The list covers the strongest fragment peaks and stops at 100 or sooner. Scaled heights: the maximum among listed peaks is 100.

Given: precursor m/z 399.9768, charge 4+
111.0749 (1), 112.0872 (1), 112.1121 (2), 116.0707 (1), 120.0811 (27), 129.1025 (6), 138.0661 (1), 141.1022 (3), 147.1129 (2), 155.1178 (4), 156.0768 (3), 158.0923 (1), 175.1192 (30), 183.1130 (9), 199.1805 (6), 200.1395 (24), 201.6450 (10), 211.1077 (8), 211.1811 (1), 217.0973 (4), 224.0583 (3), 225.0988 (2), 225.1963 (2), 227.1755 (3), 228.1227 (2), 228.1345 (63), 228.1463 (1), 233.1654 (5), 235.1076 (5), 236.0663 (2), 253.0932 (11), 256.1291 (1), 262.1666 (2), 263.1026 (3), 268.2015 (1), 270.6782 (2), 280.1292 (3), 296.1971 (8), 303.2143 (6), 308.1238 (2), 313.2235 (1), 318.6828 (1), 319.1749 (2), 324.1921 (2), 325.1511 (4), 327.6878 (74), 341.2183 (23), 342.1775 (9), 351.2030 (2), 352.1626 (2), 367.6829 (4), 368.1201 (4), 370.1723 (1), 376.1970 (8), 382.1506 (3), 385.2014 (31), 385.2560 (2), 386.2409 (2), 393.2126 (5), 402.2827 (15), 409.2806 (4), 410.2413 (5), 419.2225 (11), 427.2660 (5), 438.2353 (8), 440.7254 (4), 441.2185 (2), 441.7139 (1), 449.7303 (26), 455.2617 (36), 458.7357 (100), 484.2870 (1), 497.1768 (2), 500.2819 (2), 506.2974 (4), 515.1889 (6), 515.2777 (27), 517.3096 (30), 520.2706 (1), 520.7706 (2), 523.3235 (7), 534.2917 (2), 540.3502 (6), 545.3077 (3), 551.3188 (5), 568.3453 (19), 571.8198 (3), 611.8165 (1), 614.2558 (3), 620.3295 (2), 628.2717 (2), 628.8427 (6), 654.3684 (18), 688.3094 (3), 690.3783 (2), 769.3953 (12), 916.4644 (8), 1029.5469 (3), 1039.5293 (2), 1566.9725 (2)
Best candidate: INLNIIFDHDVKR - 0.99
PTMs: none
Mass error: -0.2 ppm
Backbone bonds with an ion: 11 of 12
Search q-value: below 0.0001
Interpreted peaks: y7^2 (458.7357); y5^2 (327.6878); b2 (228.1345); b4 (455.2617); y6^2 (385.2014); y1 (175.1192); y4 (517.3096); y8^2 (515.2777); Imm-F (120.0811); y7-18^2 (449.7303); a2 (200.1395); b3 (341.2183); b5 (568.3453); y5 (654.3684); y3 (402.2827); y6 (769.3953); internal DH (253.0932); y3^2 (201.6450); internal NLN (342.1775); y7 (916.4644); b4-17 (438.2353); b2-17 (211.1077); y6-18^2 (376.1970); y2 (303.2143); internal FDHD (515.1889); a5 (540.3502); y10^2 (628.8427); internal II-28 (199.1805); a4 (427.2660); b5-17 (551.3188); internal FD-28 (235.1076); internal DHD (368.1201); y9^2 (571.8198); y8 (1029.5469); internal FD (263.1026); internal II (227.1755); y5-17^2 (319.1749); y3-17 (385.2560); y10-17^2 (620.3295); internal DH-28 (225.0988); y4-17 (500.2819); b3-17 (324.1921); internal HDV (352.1626); Imm-R-17 (112.0872); y1-17 (158.0923); a3 (313.2235); y5-18^2 (318.6828)

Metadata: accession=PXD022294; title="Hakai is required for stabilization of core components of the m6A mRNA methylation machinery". Organism(s): Drosophila melanogaster. Sample conditions: strain: S2R+; material: cells; genotype: control knockdown (lacZ dsRNA). Proteins were proteolysed with trypsin. The spectra come from Q Exactive Plus, and fragmentation was by HCD.